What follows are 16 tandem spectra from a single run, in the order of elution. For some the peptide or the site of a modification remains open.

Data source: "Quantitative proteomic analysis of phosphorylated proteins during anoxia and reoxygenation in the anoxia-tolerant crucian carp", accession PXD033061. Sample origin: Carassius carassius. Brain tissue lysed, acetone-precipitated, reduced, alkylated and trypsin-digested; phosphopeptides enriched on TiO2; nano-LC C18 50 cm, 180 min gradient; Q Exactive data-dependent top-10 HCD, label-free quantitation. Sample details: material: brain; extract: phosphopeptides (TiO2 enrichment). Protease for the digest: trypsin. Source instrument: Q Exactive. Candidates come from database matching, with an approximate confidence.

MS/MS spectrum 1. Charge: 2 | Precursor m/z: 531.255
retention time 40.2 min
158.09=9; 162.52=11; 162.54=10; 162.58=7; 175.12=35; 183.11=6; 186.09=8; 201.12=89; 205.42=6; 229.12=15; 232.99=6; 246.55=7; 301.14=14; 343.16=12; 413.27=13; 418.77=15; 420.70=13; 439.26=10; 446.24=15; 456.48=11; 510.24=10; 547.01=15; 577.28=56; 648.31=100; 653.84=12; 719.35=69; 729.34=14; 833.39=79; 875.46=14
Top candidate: DINAAMAAER
Estimated confidence: almost certain, 99%
Bonds covered: 6 of 9
Precursor neutral mass: 1060.495 Da
Residues the ladder does not order: D1-I2, A7-E9
What each peak is: 175.12 y1, 446.24 y4, 577.28 y5, 648.31 y6, 719.35 y7, 833.39 y8, 229.12 b2, 343.16 b3, 158.09 y1-NH3, 201.12 a2, 186.09 int(NA)

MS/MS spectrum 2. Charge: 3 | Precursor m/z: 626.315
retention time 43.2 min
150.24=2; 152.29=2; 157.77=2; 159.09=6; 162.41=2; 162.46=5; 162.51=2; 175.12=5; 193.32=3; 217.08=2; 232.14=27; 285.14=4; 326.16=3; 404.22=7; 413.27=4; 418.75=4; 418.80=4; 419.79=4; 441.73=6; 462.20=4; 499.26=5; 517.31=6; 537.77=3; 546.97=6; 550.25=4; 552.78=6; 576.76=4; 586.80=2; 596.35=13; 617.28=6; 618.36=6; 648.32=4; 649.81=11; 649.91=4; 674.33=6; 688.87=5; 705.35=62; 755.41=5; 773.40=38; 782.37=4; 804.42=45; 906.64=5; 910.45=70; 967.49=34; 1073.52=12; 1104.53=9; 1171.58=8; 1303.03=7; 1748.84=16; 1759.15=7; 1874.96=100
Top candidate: KGQTC[+57.0215]VVHYVGSLTDGR
Estimated confidence: almost certain, 99%
Bonds covered: 9 of 16
Precursor neutral mass: 1875.923 Da
Residues the ladder does not order: G2-Q3, T4-V6, G11-D15
What each peak is: 175.12 y1, 232.14 y2, 705.35 y7, 804.42 y8, 967.49 y9, 552.78 y10²⁺, 782.37 y14²⁺, 1748.84 y16, 674.33 b6, 773.40 b7, 910.45 b8, 1073.52 b9, 586.80 b10²⁺, 217.08 int(TD)

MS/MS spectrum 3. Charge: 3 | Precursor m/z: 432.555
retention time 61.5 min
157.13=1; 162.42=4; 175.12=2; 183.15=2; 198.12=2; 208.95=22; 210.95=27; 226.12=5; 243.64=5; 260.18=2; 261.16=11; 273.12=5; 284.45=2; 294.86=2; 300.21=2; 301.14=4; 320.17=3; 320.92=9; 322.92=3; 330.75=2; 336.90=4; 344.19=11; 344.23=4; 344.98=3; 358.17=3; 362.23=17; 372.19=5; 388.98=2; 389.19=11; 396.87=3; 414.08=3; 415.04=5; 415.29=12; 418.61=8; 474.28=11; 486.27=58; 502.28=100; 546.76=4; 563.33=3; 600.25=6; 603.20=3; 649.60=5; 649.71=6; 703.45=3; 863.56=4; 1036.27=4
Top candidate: RYS[+79.9663]LPLPQGGK
Estimated confidence: almost certain, 99%
Bonds covered: 5 of 10
Precursor neutral mass: 1294.643 Da
Residues the ladder does not order: R1-Y2, S3-L4, P5-L6, P7-Q8, G10-K11
What each peak is: 261.16 y3, 486.27 y5, 243.64 y5²⁺, 320.17 b2, 600.25 b4, 546.76 b9²⁺, 372.19 y4-NH3, 389.19 b3-H3PO4, 502.28 b4-H3PO4, 198.12 int(PQ-CO), 226.12 int(PQ)

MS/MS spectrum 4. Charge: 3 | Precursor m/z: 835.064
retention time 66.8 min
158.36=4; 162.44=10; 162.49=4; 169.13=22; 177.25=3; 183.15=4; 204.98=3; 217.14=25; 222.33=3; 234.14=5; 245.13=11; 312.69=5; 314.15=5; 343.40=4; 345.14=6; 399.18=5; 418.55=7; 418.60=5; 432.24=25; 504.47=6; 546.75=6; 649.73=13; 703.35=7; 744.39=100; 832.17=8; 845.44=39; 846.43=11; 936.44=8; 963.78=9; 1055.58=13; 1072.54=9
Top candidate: IMSFTQDKTQTS[+79.9663]PITPSQPTSK
Estimated confidence: about even, 60%
Competing matches: IMS[+79.9663]FTQDKTQTSPITPSQPTSK (less likely, 15%); IMSFTQDKTQT[+79.9663]SPITPSQPTSK (less likely, 5%); IMSFTQDKT[+79.9663]QTSPITPSQPTSK (less likely, 5%); anything else (less likely, 15%)
Localization is not certain.
Source protein: Reticulon (LOC113063361, A0A6P6M044)
Precursor neutral mass: 2502.170 Da
What each peak is (top candidate): 234.14 y2, 432.24 y4, 744.39 y7, 845.44 y8, 1055.58 y10, 245.13 b2, 314.15 b3-H2O, 217.14 a2, 345.14 int(TQD)

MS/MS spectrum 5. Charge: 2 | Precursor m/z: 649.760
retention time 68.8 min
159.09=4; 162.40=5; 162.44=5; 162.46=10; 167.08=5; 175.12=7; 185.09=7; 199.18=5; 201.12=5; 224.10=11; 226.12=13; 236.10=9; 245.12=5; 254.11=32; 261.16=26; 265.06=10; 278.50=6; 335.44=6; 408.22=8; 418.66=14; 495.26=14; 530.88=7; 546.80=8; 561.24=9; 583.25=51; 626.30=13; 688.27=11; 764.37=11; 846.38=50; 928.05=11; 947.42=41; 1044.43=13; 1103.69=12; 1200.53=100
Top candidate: S[+79.9663]PSTGYMSFNK
Estimated confidence: highly likely, 95%
Bonds covered: 7 of 10
Source protein: Reticulon (LOC113063361, A0A6P6M044)
Precursor neutral mass: 1297.505 Da
Residues the ladder does not order: S1-P2, G5-Y6, N10-K11
What each peak is: 261.16 y2, 408.22 y3, 495.26 y4, 626.30 y5, 846.38 y7, 947.42 y8, 265.06 b2, 167.08 b2-H3PO4, 254.11 b3-H3PO4

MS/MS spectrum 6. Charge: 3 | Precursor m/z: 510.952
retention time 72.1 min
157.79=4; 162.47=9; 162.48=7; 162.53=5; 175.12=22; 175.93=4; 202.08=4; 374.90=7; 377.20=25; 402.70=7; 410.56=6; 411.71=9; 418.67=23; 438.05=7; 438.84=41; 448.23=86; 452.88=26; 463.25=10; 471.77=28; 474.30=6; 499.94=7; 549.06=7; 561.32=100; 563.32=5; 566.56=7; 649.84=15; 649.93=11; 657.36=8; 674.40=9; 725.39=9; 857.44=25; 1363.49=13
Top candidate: KREELSNILAAMR
Estimated confidence: highly likely, 90%
Bonds covered: 5 of 12
Precursor neutral mass: 1529.834 Da
Residues the ladder does not order: K1-N7, A11-M12
What each peak is: 175.12 y1, 377.20 y3, 448.23 y4, 561.32 y5, 674.40 y6, 857.44 b7, 725.39 b6-H2O, 202.08 int(SN)

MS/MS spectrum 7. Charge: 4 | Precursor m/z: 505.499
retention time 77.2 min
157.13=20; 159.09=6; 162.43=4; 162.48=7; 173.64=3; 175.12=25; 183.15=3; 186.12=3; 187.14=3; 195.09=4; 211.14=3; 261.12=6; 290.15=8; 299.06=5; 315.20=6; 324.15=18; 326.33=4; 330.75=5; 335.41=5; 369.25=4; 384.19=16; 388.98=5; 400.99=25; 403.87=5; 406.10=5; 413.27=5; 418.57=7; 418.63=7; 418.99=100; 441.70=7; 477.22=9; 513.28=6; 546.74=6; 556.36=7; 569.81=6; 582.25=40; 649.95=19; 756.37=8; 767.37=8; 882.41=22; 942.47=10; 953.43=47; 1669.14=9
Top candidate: ALWHITC[+57.0215]AIADGKYEDR
Estimated confidence: highly likely, 90%
Bonds covered: 6 of 16
Source protein: Glycogen debranching enzyme (LOC113115849, A0A6P6R1B6)
Precursor neutral mass: 2017.967 Da
Residues the ladder does not order: A1-I9, G12-K13, Y14-E15
What each peak is: 175.12 y1, 290.15 y2, 582.25 y4, 767.37 y6, 384.19 y6²⁺, 441.70 y7²⁺, 953.43 y8, 477.22 y8²⁺, 157.13 a2, 186.12 int(GK), 324.15 int(WH), 159.09 immonium W

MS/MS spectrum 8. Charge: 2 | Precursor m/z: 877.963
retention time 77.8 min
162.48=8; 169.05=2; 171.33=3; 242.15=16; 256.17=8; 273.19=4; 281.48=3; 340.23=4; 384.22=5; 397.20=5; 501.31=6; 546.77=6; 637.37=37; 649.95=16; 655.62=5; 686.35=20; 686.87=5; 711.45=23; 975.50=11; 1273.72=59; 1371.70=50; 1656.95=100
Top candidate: AALQPGELPS[+79.9663]PLPTKR
Estimated confidence: highly likely, 90%
Bonds covered: 5 of 15
Source protein: Cold shock domain-containing protein C2-like (LOC113067815, A0A6P6MJ77)
Precursor neutral mass: 1753.911 Da
Residues the ladder does not order: A1-L3, P5-L8, P9-S10, P11-L12, P13-R16
What each peak is: 501.31 y4, 711.45 y6, 975.50 y8, 1371.70 y12, 686.35 y12²⁺, 256.17 b3, 384.22 b4, 1273.72 y12-H3PO4, 637.37 y12-H3PO4²⁺, 242.15 int(LQ)

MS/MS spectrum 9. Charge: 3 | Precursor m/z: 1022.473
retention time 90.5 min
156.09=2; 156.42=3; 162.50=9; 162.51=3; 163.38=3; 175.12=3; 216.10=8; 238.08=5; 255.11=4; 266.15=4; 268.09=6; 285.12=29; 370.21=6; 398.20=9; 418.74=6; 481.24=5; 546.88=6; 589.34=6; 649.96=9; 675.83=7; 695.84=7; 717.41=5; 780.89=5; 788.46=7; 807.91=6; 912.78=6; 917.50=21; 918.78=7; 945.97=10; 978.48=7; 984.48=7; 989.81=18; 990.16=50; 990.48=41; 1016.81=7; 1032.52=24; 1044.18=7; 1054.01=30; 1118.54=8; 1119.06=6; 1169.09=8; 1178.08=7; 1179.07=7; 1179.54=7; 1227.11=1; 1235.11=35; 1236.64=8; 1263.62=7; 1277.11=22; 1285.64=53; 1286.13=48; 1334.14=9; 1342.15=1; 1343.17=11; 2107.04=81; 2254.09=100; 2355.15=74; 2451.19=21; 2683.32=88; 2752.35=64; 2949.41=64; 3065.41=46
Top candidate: SQS[+79.9663]LTNTFSETLRGNTTDDEAKAETIR
Estimated confidence: highly likely, 95%
Bonds covered: 14 of 26
Source protein: Synapsin-3 (syn3, A0A6P6K4U1)
Precursor neutral mass: 3064.397 Da
Residues the ladder does not order: S1-Q2, S9-E10, T11-D18, A23-I26
What each peak is: 175.12 y1, 589.34 y5, 717.41 y6, 788.46 y7, 917.50 y8, 1032.52 y9, 945.97 y17²⁺, 2107.04 y19, 1054.01 y19²⁺, 2254.09 y20, 2355.15 y21, 1178.08 y21²⁺, 1235.11 y22²⁺, 1285.64 y23²⁺, 2683.32 y24, 1342.15 y24²⁺, 216.10 b2, 1118.54 y20-H2O²⁺, 1119.06 y20-NH3²⁺, 1169.09 y21-H2O²⁺, 2451.19 y22-H2O, 1277.11 y23-NH3²⁺, 2752.35 y25-H3PO4, 285.12 b3-H3PO4, 398.20 b4-H3PO4, 989.81 prec-H3PO4³⁺, 1016.81 prec-NH3³⁺, 3065.41 prec

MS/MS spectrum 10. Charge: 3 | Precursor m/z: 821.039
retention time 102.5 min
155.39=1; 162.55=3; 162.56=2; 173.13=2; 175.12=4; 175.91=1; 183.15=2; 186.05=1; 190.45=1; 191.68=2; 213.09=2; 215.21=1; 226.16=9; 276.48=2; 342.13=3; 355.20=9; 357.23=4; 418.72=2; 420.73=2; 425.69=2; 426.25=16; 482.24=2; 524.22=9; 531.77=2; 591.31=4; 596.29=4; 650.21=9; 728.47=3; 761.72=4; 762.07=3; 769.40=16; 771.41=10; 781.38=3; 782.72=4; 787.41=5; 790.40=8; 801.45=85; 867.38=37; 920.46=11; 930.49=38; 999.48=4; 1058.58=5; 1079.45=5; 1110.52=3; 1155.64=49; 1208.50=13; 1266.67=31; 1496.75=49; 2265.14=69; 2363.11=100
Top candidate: TVRS[+79.9663]PYT[+79.9663]PDEPKEPIWVMR
Estimated confidence: almost certain, 98%
Bonds covered: 9 of 18
Precursor neutral mass: 2460.095 Da
Residues the ladder does not order: T1-R3, P5-T7, P8-E10, P14-I15, W16-M18
What each peak is: 175.12 y1, 591.31 y4, 801.45 y6, 930.49 y7, 1058.58 y8, 1155.64 y9, 1496.75 y12, 357.23 b3, 524.22 b4, 1266.67 y10-H2O, 790.40 y13-H3PO4²⁺, 920.46 y15-H3PO4²⁺, 426.25 b4-H3PO4, 867.38 b7-H3PO4, 1079.45 b9-H3PO4, 1208.50 b10-H3PO4, 173.13 a2, 213.09 int(PD), 226.16 int(PK), 342.13 int(PDE), 355.20 int(EPK)

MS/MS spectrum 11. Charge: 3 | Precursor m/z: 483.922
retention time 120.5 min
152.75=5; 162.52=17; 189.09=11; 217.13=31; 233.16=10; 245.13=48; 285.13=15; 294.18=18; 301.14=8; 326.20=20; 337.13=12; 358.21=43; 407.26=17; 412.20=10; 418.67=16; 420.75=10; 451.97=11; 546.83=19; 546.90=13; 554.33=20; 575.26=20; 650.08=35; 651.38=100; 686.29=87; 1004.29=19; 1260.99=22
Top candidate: DTFHGQLPFLFK
Estimated confidence: highly likely, 90%
Bonds covered: 5 of 11
Precursor neutral mass: 1448.744 Da
Residues the ladder does not order: D1-Q6, F11-K12
What each peak is: 294.18 y2, 407.26 y3, 554.33 y4, 651.38 y5, 326.20 y5²⁺, 686.29 b6, 189.09 a2, 217.13 int(PF-CO), 245.13 int(PF), 285.13 int(FH), 358.21 int(LPF)

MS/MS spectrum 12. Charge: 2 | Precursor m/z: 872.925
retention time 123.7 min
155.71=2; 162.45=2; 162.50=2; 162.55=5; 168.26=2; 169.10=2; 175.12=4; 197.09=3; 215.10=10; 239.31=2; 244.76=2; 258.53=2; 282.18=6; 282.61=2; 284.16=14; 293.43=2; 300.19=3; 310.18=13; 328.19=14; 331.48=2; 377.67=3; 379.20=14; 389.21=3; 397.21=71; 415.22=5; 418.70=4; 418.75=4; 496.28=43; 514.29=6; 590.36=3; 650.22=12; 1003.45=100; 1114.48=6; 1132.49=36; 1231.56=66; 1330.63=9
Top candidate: [+42.0106]-ATLSVVEPQEMEVDR
Estimated confidence: almost certain, 99%
Bonds covered: 8 of 14
Source protein: Protein phosphatase 1 regulatory subunit 7 (LOC113115463, A0A6P6R0A6)
Precursor neutral mass: 1743.835 Da
Residues the ladder does not order: A1-T2, P8-E12, V13-D14
What each peak is: 175.12 y1, 389.21 y3, 1003.45 y8, 1132.49 y9, 1231.56 y10, 1330.63 y11, 215.10 b2, 328.19 b3, 415.22 b4, 514.29 b5, 1114.48 y9-H2O, 197.09 b2-H2O, 310.18 b3-H2O, 397.21 b4-H2O, 496.28 b5-H2O, 300.19 a3

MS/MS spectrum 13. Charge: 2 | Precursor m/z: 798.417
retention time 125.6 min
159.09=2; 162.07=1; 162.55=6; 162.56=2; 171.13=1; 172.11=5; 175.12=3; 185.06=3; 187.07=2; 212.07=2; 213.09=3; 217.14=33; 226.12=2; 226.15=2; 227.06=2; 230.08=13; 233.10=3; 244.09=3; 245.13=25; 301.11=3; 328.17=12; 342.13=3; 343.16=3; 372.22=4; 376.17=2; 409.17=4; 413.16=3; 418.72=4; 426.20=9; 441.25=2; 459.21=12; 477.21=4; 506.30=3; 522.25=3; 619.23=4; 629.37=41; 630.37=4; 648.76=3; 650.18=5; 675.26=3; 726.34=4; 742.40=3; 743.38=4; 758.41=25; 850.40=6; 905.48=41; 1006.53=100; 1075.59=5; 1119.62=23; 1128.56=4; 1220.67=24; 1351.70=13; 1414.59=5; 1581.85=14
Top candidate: MIMTLTFEGVQAVR
Estimated confidence: almost certain, 99%
Bonds covered: 8 of 13
Source protein: Fatty acid binding protein 7, brain, a (fabp7a, A0A6P6NXE5)
Precursor neutral mass: 1594.819 Da
Residues the ladder does not order: M1-I2, G9-V13
What each peak is: 175.12 y1, 629.37 y6, 758.41 y7, 905.48 y8, 1006.53 y9, 1119.62 y10, 1220.67 y11, 1351.70 y12, 245.13 b2, 376.17 b3, 459.21 b4-H2O, 217.14 a2, 187.07 int(EG), 233.10 int(MT)

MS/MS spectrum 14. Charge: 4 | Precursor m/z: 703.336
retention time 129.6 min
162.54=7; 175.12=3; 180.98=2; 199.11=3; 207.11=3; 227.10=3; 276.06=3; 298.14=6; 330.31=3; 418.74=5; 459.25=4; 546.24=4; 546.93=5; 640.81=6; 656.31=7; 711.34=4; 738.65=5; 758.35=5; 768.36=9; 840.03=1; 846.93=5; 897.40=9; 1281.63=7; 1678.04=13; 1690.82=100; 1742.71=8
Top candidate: IC[+57.0215]DPGLTSFEPEALGNLVEGHDFHR
Estimated confidence: highly likely, 90%
Bonds covered: 8 of 24
Precursor neutral mass: 2809.315 Da
Residues the ladder does not order: I1-L6, T7-E10, P11-L14, G15-V18, H21-D22, F23-H24
What each peak is: 175.12 y1, 459.25 y3, 711.34 y5, 768.36 y6, 897.40 y7, 640.81 y11²⁺, 1690.82 y15, 656.31 b6, 199.11 int(EP-CO), 227.10 int(EP), 298.14 int(PEA)

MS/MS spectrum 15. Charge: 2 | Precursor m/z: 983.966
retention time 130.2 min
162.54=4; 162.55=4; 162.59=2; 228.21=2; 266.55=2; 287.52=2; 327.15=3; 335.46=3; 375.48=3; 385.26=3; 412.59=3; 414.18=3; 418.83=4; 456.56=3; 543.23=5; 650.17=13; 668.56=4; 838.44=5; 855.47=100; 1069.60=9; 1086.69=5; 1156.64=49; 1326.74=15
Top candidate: S[+79.9663]ASWEGLSTLPTQGSPLR
Estimated confidence: about even, 45%
Competing matches: SAS[+79.9663]WEGLSTLPTQGSPLR (about even, 45%)
Localization is not certain.
Precursor neutral mass: 1965.917 Da
What each peak is (top candidate): 385.26 y3, 855.47 y8, 1069.60 y10, 1156.64 y11, 1326.74 y13, 838.44 y8-NH3, 414.18 b4-H3PO4, 543.23 b5-H3PO4

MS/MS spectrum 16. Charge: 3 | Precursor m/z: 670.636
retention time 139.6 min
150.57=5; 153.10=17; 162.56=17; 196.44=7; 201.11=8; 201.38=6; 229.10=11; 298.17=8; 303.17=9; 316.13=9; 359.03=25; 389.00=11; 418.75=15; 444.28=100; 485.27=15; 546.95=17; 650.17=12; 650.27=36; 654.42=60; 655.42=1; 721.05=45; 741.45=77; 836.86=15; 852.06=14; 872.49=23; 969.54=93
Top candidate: SS[+79.9663]SFGSSSSFPMSPIPSIK
Estimated confidence: less likely, 15%
Competing matches: S[+79.9663]SSFGSSSSFPMSPIPSIK (less likely, 15%); SSS[+79.9663]FGSSSSFPMSPIPSIK (less likely, 15%); SSSFGS[+79.9663]SSSFPMSPIPSIK (less likely, 10%); anything else (about even, 45%)
Localization is not certain.
Precursor neutral mass: 2008.886 Da
What each peak is (top candidate): 444.28 y4, 654.42 y6, 741.45 y7, 872.49 y8, 969.54 y9, 485.27 y9²⁺, 201.11 int(PM-CO), 229.10 int(PM), 298.17 int(SPI), 316.13 int(PMS)